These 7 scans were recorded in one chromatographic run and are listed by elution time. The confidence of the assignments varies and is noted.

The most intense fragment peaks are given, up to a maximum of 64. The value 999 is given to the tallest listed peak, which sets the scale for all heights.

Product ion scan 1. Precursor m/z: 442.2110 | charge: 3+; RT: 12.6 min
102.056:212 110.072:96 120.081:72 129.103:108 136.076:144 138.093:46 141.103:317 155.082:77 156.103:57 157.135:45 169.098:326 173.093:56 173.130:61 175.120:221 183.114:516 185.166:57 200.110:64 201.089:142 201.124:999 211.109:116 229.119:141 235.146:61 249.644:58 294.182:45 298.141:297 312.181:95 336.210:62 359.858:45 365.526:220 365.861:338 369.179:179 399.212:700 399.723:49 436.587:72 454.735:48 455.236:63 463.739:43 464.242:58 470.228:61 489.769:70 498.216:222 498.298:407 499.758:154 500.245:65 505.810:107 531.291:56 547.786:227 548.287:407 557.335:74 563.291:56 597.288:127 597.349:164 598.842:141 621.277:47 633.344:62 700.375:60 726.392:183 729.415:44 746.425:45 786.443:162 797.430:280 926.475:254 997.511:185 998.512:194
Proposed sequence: VYFADM[+15.9949]HVNGR (0.60)
Fragment matches: imm. H (110.072), imm. F (120.081), imm. Y (136.076), y1 (175.120), a2 (235.146)
Probable second peptide in the scan: EVPAEAEVVSHR/3 at m/z 441.56, with b2 (229.119), y2 (312.181), y3 (399.212), b6 (597.288), y5 (597.349), y6 (726.392), y7 (797.430), y8 (926.475), y9 (997.511)

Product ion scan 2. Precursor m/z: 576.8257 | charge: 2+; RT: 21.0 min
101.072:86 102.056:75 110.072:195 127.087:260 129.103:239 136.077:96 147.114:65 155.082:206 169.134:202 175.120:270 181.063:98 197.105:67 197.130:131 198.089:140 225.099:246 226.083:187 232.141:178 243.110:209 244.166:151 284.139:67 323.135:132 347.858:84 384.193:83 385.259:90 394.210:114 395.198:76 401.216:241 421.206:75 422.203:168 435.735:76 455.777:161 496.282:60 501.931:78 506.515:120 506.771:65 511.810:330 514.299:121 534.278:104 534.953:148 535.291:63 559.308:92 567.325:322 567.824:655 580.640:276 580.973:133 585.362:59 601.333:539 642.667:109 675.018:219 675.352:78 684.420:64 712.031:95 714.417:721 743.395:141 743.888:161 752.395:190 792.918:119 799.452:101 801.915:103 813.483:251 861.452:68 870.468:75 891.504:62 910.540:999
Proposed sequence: QNPVLSIPER (0.99)
Fragment matches: a1 (101.072), imm. E (102.056), int PV-CO (169.134), y1 (175.120), int PV (197.130), b2-H2O (225.099), b2-NH3 (226.083), b2 (243.110), b3-NH3 (323.135), y3-NH3 (384.193), y3 (401.216), b4-NH3 (422.203), y8++ (455.777), y4 (514.299), b5-NH3 (535.291), p-H2O++ (567.824), y5 (601.333), y6 (714.417), y7 (813.483), y8 (910.540)

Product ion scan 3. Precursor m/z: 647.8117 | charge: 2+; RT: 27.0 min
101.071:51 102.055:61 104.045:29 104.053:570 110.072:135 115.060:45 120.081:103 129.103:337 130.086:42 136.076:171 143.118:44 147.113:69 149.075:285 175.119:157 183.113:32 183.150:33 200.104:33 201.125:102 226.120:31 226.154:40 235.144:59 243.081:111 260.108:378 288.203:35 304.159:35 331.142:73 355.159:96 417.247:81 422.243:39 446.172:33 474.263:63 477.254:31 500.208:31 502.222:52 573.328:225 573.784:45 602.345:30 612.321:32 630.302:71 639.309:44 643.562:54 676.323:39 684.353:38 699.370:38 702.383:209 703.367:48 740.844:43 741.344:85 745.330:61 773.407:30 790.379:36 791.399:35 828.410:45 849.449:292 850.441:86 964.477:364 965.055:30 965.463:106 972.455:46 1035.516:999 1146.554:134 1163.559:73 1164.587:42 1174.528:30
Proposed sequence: MQADFEGVLER (0.99)
Fragment matches: imm. Q (101.071), imm. E (102.055), imm. M (104.053), imm. F (120.081), y1 (175.119), int QA (200.104), b2-NH3 (243.081), b2 (260.108), y2 (304.159), b3 (331.142), y3 (417.247), b4 (446.172), y5 (573.328), y10-NH3++ (573.784), y6 (702.383), y7 (849.449), y8 (964.477), y9 (1035.516), y10-NH3 (1146.554), y10 (1163.559)

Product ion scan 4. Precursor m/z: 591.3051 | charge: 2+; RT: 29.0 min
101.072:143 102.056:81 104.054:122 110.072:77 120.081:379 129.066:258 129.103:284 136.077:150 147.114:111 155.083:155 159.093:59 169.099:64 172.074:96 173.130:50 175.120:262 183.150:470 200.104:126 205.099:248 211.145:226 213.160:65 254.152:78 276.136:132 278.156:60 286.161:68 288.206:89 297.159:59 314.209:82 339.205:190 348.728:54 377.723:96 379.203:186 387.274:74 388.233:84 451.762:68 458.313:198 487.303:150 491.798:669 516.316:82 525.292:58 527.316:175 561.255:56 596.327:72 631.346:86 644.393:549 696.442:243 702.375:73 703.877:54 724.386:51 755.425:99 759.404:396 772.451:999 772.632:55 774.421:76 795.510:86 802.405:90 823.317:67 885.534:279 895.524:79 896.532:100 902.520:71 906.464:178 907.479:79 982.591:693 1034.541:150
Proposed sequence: FGAFGADVLER (0.99)
Fragment matches: imm. E (102.056), imm. F (120.081), y1 (175.120), b2 (205.099), b3 (276.136), y4 (516.316), y5 (631.346), y6 (702.375), y7 (759.404), y8 (906.464), y10 (1034.541)
Probable second peptide in the scan: GAAPIQWAVIR/2 at m/z 591.35, with b2 (129.066), b3 (200.104), y2 (288.206), b4 (297.159), y3 (387.274), y4 (458.313), y5 (644.393), b7 (724.386), y6 (772.451), y7 (885.534), y8 (982.591)

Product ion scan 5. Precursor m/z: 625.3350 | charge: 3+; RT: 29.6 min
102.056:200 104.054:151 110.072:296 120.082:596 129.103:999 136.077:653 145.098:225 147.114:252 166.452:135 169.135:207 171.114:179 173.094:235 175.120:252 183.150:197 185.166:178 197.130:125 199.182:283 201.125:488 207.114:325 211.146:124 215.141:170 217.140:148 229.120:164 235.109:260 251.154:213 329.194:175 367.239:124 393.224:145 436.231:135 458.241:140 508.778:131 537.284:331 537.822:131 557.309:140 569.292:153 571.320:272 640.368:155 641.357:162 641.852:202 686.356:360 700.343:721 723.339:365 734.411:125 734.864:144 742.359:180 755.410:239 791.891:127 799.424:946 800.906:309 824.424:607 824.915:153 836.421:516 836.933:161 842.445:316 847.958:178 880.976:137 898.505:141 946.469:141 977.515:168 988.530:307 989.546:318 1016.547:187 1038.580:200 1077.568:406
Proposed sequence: HLYLLDSPVLSDMDKK (0.90)
Fragment matches: imm. M (104.054), imm. H (110.072), y1-H2O (129.103), imm. Y (136.077), y1 (147.114), b2 (251.154), y6 (723.339), b6 (755.410), b7-H2O (824.424), y7 (836.421), b7 (842.445), b9 (1038.580)
Probable second peptide in the scan: KGIKFQNGDPLTADDVVYTFNR/4 at m/z 625.33, with y1 (175.120), y3 (436.231), y4 (537.284), y5 (700.343), b9 (988.530)

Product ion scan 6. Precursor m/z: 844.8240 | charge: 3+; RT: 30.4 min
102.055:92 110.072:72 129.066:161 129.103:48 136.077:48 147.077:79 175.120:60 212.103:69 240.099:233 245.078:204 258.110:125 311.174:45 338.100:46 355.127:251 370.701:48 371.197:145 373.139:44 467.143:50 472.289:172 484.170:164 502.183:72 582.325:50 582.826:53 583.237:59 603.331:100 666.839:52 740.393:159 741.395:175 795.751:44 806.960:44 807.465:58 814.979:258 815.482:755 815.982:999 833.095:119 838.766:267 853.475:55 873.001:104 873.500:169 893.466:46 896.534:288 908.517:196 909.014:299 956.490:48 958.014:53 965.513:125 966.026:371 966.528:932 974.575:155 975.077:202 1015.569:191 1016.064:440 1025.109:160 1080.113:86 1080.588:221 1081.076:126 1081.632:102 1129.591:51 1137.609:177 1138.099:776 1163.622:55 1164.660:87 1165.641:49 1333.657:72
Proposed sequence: IEQLTGVPVTLVAVGPGREQTIVR (0.60)
Fragment matches: imm. E (102.055), y1 (175.120), b3 (371.197), y17++ (896.534), y19++ (974.575), y19++ isotope (975.077), y20++ (1025.109), y21++ (1081.632)
Probable second peptide in the scan: EQDEVDADPLRVPNVIHMPLSR/3 at m/z 844.10, with b2 (258.110), b3 (373.139), y4 (472.289), b4 (502.183), y5 (603.331), y6 (740.393), y7 (853.475)

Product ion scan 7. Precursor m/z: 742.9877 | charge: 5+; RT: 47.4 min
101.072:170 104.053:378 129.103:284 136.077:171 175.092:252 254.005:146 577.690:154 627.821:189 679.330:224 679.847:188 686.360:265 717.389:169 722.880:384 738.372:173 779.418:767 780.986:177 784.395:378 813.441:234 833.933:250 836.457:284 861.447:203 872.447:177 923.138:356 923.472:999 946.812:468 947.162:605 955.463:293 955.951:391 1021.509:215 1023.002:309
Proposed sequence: TEHMFMDPVRIPIVQDMILAQNLSEREDALAK (0.60)
Fragment matches: imm. Q (101.072), imm. M (104.053), y1-H2O (129.103), b11++ (679.330), y13++ (722.880), y14++ (779.418), b13++ (784.395), b14++ (833.933), b16++ (955.463), y18++ (1023.002)

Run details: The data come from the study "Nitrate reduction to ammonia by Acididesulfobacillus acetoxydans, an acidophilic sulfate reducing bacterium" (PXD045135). The sample under study is from Acididesulfobacillus acetoxydans. Acididesulfobacillus acetoxydans, an acidophilic sulfate reducer, was grown with nitrate or sulfate as electron acceptor to find enzymes of dissimilatory nitrate reduction to ammonium. Comparative proteomics of four biological replicates per condition was performed. Sample details: strain: DSM 29876; material: cells; medium: anoxic basal medium with glycerol and yeast extract; time: mid-exponential phase; treatment: nitrate as electron acceptor (20 mM nitrate). Peptides were generated by digestion with trypsin. For these measurements the instrument was Orbitrap Exploris 480 and fragmentation was done by HCD.